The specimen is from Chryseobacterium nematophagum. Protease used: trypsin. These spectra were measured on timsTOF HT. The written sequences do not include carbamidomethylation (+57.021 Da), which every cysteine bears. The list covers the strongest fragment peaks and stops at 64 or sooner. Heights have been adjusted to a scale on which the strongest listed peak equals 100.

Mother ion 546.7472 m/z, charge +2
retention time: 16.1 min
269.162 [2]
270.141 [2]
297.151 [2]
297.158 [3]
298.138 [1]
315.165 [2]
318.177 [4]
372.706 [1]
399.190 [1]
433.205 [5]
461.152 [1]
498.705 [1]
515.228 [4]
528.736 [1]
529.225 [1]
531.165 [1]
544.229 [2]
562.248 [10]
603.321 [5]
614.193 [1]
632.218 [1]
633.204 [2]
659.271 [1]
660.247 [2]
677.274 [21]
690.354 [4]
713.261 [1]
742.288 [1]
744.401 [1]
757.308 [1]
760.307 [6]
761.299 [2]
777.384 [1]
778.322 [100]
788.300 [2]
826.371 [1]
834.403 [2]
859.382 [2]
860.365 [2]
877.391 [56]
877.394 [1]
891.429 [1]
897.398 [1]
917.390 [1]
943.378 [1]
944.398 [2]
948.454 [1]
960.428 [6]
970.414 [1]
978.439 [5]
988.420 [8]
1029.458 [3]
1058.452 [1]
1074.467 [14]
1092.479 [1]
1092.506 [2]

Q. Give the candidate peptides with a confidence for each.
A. NTVTDEDGNK (confidence 99%)

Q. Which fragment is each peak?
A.
b3-H2O: 297.158
b3-NH3: 298.138
b3: 315.165
y3: 318.177
b4-NH3: 399.190
y4: 433.205
int. TDED: 461.152
y5: 562.248
y6-NH3: 660.247
y6: 677.274
b7-H2O: 757.308
y7-H2O: 760.307
y7-NH3: 761.299
y7: 778.322
y8-H2O: 859.382
y8-NH3: 860.365
y8: 877.391
y9-H2O: 960.428
y9: 978.439
precursor: 1092.479

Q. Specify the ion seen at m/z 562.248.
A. The peak at m/z 562.248 is assigned to y5, which represents the last 5 residues (EDGNK), charge 1+.

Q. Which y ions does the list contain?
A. y3, y4, y5, y6, y7, y8 and y9.

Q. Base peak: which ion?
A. The m/z 778.322 peak is y7, meaning the last 7 residues (TDEDGNK), charge 1+.